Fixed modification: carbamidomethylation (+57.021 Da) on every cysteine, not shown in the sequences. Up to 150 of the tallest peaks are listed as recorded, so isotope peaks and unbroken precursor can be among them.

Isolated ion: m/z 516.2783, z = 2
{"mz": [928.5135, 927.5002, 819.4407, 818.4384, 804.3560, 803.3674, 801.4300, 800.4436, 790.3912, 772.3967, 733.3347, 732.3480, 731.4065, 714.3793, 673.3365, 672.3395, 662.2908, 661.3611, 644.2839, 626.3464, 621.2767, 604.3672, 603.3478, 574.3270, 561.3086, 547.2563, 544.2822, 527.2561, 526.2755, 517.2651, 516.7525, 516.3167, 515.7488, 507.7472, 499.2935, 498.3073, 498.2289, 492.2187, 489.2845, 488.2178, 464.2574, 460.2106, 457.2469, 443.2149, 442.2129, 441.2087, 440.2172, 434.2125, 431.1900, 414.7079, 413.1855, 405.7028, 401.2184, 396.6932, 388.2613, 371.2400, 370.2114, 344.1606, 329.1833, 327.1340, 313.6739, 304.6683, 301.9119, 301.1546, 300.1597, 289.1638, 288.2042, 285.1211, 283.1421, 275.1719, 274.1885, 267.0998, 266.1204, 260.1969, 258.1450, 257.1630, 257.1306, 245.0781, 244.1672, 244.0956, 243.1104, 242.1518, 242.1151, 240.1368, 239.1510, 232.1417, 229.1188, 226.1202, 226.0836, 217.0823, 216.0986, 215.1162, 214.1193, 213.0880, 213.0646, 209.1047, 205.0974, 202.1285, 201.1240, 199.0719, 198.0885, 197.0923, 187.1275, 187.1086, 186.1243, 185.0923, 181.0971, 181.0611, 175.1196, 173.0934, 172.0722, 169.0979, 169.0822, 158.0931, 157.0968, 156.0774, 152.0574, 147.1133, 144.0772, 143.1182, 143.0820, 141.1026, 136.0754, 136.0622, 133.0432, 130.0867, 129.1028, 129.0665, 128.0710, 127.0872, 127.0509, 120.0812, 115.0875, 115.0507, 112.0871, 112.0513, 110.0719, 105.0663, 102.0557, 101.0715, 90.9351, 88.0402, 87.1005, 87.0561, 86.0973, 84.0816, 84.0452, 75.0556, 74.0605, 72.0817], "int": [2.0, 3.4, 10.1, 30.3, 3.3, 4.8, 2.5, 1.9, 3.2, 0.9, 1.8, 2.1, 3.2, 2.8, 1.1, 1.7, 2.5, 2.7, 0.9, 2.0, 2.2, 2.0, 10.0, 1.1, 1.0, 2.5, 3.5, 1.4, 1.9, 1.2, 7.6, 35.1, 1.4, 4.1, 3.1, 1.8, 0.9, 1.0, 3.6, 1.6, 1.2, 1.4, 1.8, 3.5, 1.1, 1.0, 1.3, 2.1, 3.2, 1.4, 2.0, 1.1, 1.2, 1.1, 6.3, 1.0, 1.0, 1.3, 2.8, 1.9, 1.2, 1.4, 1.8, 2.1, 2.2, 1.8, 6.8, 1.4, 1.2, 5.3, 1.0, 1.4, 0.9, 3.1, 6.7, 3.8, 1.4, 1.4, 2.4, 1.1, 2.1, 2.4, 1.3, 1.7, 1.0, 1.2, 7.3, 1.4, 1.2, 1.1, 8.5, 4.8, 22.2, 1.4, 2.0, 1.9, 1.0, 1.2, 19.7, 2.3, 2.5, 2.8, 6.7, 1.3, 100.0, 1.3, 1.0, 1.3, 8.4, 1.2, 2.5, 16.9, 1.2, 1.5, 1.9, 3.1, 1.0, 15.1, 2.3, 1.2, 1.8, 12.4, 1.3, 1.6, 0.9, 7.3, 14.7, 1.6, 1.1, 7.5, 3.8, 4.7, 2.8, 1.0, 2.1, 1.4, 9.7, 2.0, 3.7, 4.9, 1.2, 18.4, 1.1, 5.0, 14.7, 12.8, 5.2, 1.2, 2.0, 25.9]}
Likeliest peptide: NVSQSQLQK
Estimated probability: 0.99
Not ruled out: none
Mods: none | Chemical formula: C42H74N14O16 | Monoisotopic mass: 1030.5407 Da | Share of listed intensity explained: 52% | Bonds covered: 5 of 8 | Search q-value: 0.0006 | Protein match: Poly(A) RNA polymerase, mitochondrial (MTPAP, Q9NVV4) | Position in protein: 489-497 | Precursor neutral mass: 1030.542 Da | Order not fixed by the main ion series: N1-V2, S5-L7
Annotated peaks:
186.1243  a2+
818.4384  y7+
72.0817  immonium V
214.1193  b2+
169.0979  internal-VS-H2O
147.1133  y1+
86.0973  immonium L/I
129.1028  y1-H2O+
84.0816  immonium K-NH3
819.4407  y7+ M+1
603.3478  y5+
216.0986  internal-SQ
130.0867  y1-NH3+
258.1450  y2-NH3+
187.1275  a2+ M+1
275.1719  y2+
84.0452  immonium Q-NH3
87.0561  a1+
101.0715  immonium Q
257.1630  y2-H2O+
731.4065  y6+
431.1900  internal-SQSQ
499.2935  y4-NH3+
329.1833  internal-SQL
197.0923  b2-NH3+
714.3793  y6-NH3+
198.0885  internal-SQ-H2O
242.1518  internal-QL
301.1546  b3+
498.3073  y4-H2O+
187.1086  internal-VS
283.1421  b3-H2O+
87.1005  immonium L/I M+1
370.2114  internal-QLQ
498.2289  b5-H2O+

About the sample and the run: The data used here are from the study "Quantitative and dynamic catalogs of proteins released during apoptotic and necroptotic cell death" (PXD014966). In terms of species, the sample is from Homo sapiens. Conditions of this sample: time: 1 h; method: label-free. Proteins were subjected to digestion with trypsin. Peptide fragmentation: HCD.